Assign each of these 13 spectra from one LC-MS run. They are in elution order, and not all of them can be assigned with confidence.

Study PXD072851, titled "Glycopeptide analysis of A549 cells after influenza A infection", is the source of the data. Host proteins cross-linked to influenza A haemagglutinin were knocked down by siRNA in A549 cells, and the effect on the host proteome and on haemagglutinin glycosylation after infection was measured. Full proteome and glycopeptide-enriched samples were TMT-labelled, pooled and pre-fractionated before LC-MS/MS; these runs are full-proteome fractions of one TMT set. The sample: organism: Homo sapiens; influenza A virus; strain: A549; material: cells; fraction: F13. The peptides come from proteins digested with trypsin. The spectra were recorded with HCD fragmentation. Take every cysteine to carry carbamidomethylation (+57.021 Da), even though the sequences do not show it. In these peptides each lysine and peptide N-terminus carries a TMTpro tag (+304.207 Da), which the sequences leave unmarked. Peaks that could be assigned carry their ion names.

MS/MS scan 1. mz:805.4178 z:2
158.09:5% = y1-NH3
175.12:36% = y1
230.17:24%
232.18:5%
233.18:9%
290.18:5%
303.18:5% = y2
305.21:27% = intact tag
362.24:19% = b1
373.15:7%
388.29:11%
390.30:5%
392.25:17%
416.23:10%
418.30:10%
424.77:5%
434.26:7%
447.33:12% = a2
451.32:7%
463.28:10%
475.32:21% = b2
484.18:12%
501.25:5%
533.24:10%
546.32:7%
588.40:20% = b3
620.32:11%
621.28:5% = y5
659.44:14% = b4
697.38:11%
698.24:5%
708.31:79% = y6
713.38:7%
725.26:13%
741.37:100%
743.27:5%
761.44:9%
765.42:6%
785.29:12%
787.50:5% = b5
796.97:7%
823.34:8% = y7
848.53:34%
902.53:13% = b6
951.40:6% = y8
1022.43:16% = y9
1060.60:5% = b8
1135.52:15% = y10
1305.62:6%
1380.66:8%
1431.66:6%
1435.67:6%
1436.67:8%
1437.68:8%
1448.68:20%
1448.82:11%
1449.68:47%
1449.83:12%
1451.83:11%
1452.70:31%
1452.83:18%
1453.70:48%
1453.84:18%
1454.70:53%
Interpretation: GILAQDSACSQR
Confidence in the match: firm, 99%
Elemental formula: C59[13C]7H113N19[15N]2O23S; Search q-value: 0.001

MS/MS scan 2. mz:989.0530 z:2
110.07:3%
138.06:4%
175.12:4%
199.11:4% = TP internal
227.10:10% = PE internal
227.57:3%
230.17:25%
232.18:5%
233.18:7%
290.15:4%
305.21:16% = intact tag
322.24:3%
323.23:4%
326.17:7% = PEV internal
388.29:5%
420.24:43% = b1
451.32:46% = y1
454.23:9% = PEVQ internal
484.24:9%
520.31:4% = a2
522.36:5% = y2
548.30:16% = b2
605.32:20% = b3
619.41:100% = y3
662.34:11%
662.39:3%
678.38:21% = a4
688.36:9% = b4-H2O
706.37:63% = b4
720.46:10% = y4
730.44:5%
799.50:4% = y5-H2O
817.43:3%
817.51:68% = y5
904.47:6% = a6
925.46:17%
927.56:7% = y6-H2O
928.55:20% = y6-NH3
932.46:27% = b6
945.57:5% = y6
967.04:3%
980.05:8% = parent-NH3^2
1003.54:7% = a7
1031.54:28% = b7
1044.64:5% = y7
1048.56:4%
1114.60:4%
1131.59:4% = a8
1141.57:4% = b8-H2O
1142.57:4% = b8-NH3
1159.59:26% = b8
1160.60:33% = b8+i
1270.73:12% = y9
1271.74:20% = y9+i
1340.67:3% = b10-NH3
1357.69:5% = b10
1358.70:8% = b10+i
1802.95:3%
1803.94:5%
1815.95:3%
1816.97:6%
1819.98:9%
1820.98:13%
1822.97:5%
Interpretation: DQGTPEVQPTPAK as its M+1 isotope
Confidence in the match: firm, 99%
Elemental formula: C74[13C]14H144N18[15N]4O28; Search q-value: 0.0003

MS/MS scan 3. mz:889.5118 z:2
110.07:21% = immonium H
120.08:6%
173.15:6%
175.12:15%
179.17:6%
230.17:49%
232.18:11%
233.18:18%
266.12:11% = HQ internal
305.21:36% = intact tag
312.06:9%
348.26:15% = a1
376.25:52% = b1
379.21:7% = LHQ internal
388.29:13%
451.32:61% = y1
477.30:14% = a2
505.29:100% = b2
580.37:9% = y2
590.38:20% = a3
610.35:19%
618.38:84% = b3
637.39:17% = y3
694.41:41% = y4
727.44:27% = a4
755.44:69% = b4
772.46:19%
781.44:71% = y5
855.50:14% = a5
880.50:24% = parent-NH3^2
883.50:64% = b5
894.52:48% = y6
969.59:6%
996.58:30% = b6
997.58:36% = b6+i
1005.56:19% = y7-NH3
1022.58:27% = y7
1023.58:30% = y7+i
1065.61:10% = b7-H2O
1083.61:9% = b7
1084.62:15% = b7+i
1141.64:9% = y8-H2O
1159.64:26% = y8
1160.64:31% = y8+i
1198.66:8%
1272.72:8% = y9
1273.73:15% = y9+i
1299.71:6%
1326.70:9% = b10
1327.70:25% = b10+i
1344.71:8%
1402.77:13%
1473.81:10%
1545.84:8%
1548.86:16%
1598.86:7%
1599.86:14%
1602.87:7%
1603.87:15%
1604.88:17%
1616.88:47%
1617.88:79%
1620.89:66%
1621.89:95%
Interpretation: AELHQLSGGEK as its M+1 isotope
Confidence in the match: firm, 99%
Elemental formula: C65[13C]14H131N17[15N]4O24; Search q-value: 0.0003

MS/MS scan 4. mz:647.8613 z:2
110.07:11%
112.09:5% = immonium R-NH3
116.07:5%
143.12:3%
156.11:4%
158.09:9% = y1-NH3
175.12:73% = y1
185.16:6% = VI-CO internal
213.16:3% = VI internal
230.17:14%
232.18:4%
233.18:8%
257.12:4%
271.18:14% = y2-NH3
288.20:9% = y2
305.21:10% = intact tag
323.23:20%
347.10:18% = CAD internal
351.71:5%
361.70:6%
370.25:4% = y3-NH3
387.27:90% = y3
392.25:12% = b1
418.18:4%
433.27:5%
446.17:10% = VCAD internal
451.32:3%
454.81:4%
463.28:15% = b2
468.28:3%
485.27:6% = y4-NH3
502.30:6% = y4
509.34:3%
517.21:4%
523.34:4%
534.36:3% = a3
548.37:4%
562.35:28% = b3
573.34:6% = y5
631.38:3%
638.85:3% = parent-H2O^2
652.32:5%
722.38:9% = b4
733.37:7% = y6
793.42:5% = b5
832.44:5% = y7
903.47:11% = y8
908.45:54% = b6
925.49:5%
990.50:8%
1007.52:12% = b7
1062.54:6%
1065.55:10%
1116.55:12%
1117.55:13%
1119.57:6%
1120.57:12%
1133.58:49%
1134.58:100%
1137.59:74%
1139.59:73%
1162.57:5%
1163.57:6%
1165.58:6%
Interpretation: SAVCADVIR
Confidence in the match: firm, 99%
Elemental formula: C48[13C]7H96N14[15N]2O17S; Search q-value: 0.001

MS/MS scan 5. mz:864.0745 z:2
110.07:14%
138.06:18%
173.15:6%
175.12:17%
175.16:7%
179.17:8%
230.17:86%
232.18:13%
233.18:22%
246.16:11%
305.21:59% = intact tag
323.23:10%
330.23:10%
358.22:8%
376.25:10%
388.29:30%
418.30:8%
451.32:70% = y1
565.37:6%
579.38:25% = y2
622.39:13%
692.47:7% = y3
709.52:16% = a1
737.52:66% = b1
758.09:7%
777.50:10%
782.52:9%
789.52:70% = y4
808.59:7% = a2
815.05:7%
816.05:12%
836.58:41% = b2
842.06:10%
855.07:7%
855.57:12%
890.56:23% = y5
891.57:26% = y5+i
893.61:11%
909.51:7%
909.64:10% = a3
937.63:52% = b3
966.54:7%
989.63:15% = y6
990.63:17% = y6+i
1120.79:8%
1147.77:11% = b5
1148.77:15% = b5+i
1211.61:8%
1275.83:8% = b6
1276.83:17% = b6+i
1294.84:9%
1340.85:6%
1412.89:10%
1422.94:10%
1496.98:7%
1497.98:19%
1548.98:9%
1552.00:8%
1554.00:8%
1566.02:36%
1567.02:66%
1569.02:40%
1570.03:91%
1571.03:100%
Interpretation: KVTPLQK as its M+1 isotope
Confidence in the match: firm, 99%
Elemental formula: C61[13C]21H143N13[15N]6O19; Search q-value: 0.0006

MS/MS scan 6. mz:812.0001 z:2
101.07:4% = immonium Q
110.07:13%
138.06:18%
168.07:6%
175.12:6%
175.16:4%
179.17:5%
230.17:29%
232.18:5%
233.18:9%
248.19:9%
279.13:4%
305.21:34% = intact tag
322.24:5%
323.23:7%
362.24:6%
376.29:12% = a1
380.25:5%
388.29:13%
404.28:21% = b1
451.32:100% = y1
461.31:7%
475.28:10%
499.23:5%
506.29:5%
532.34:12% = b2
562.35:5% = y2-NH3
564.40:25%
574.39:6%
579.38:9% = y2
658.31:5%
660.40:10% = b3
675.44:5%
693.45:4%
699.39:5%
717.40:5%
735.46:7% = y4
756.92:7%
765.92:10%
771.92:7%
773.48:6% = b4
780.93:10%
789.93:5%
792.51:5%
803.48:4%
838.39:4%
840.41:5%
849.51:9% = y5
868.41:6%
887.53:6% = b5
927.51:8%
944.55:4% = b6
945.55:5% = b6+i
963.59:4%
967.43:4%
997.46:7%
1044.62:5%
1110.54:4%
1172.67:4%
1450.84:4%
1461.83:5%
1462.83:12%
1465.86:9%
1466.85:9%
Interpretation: VQQLNGVQK as its M+1 isotope
Confidence in the match: firm, 99%
Elemental formula: C59[13C]14H126N16[15N]4O20; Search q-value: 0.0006

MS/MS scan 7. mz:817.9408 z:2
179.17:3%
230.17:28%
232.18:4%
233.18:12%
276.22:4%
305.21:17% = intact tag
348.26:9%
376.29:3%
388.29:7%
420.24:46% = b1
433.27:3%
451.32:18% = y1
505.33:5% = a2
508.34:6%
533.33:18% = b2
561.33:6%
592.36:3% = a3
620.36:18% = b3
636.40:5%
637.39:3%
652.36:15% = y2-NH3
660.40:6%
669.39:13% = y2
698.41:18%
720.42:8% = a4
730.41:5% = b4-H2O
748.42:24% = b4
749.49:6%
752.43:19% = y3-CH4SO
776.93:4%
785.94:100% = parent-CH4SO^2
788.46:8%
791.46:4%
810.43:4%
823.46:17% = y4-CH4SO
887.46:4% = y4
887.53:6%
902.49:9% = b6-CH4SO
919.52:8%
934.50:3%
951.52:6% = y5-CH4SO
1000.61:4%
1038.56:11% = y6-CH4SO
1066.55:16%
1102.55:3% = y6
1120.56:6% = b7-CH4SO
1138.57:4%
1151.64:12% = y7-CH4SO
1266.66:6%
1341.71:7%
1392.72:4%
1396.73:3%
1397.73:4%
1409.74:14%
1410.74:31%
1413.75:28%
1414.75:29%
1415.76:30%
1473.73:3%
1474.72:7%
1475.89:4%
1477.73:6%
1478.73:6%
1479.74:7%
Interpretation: DLSQAM(+15.99)W(+31.99)K
Confidence in the match: good, 90%
Elemental formula: C59[13C]14H117N13[15N]4O22S; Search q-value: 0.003

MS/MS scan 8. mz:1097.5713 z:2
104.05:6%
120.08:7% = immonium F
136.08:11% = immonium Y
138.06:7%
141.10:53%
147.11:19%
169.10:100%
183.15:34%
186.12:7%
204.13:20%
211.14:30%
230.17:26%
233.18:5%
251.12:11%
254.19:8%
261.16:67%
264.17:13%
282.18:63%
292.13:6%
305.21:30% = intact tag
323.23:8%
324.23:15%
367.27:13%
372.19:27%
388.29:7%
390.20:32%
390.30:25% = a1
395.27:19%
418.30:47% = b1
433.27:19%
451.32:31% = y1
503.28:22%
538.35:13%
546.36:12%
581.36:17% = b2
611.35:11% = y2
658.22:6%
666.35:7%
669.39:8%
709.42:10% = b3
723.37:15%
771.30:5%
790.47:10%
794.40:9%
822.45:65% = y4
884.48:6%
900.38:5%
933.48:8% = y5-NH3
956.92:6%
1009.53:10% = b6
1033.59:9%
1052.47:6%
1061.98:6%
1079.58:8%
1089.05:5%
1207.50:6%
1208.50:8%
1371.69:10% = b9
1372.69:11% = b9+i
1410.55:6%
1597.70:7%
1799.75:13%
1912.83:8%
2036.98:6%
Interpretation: IYQNGESFQPNCK as its M+1 isotope
Confidence in the match: firm, 99%
Elemental formula: C84[13C]14H151N21[15N]4O29S; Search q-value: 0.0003

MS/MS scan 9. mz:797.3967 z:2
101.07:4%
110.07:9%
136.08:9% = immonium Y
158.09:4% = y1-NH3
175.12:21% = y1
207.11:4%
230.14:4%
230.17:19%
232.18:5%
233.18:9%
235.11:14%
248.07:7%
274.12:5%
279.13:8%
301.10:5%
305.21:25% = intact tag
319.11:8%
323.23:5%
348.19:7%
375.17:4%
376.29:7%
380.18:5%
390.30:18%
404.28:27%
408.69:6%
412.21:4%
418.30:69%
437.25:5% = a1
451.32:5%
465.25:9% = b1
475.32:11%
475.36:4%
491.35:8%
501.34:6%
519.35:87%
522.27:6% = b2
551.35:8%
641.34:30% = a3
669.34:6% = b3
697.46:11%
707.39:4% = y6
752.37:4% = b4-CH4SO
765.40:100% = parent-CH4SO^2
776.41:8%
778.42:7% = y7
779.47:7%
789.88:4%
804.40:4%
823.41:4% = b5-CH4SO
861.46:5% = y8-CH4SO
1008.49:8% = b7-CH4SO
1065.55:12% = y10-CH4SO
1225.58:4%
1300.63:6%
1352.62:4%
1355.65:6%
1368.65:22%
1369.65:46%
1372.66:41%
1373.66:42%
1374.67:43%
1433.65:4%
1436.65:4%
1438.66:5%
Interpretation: CGFM(+15.99)AANLYAR
Confidence in the match: fair, 80%

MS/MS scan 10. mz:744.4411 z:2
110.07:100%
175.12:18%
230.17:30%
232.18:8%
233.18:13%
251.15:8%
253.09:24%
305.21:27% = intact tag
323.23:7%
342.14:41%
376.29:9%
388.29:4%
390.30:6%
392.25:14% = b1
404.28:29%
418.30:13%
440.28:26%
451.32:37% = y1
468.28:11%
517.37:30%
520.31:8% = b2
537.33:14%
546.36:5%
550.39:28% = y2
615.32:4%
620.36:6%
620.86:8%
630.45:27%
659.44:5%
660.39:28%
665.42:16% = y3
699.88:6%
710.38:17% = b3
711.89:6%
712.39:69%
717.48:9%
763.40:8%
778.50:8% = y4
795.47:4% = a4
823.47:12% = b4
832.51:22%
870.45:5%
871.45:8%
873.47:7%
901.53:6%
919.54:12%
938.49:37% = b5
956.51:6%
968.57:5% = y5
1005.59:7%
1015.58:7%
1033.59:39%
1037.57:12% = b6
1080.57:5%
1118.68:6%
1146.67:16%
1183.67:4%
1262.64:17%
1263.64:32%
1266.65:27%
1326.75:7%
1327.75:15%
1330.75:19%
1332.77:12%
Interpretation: SQW(+3.99)LDVK
Confidence in the match: good, 90%
Elemental formula: C55[13C]14H112N12[15N]4O19; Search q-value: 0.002

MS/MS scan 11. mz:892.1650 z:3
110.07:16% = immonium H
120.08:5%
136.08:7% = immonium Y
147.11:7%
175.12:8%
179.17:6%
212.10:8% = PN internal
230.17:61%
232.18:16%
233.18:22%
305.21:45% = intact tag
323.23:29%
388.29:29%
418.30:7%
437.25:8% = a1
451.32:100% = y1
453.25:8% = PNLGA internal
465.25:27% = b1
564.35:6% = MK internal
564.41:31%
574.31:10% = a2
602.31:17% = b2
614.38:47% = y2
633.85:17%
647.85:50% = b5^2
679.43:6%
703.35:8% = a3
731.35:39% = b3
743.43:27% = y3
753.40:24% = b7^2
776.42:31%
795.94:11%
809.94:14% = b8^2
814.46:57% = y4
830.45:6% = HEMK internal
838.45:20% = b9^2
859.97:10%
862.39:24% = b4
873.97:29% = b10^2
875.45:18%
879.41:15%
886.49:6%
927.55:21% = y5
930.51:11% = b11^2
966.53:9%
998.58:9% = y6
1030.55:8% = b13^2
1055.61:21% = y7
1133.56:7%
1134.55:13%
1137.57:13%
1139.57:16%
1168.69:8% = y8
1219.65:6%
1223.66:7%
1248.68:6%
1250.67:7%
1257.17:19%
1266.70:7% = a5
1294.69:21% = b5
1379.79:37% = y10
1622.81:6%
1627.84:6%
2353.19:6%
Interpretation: CHEMKPNLGAIAEYK as its M+1 isotope
Confidence in the match: firm, 99%
Elemental formula: C100[13C]21H196N24[15N]6O32S2; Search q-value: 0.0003

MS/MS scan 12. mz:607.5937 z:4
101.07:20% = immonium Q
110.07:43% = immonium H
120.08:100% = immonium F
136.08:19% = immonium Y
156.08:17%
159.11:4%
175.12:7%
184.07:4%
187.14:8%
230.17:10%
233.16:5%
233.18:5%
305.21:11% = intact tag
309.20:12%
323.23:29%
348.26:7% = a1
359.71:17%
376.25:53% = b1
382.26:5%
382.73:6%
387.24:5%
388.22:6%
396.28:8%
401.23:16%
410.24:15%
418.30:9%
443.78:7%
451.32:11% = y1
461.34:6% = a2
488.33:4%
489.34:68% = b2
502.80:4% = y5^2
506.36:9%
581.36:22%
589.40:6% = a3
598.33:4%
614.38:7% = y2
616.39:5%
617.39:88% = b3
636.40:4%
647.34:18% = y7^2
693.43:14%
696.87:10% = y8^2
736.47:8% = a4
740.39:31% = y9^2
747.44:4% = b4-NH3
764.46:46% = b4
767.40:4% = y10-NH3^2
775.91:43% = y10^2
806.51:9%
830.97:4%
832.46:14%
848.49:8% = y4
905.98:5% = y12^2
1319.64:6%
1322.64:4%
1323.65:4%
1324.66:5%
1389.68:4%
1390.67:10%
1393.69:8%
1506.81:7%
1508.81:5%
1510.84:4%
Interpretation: AIQFLASVCERPHYK
Confidence in the match: firm, 99%
Elemental formula: C98[13C]14H177N25[15N]4O28S; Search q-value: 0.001

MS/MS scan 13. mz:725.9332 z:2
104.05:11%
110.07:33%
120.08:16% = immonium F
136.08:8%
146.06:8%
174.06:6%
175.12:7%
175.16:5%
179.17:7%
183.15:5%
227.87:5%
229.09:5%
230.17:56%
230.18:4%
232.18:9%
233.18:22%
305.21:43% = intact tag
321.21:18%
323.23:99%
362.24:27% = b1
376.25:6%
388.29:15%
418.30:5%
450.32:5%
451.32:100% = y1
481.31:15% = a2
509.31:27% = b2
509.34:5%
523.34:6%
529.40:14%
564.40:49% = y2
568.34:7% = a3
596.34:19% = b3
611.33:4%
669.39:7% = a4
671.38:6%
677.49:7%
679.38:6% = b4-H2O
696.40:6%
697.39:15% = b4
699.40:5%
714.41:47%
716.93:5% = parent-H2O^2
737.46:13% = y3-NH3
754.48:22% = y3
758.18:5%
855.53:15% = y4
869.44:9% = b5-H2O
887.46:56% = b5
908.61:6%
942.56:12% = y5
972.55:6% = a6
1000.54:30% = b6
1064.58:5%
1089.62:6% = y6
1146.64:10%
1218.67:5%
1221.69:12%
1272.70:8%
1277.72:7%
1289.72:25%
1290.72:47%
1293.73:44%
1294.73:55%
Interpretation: GFSTW(+3.99)LK
Confidence in the match: good, 90%
Elemental formula: C56[13C]14H109N11[15N]4O17; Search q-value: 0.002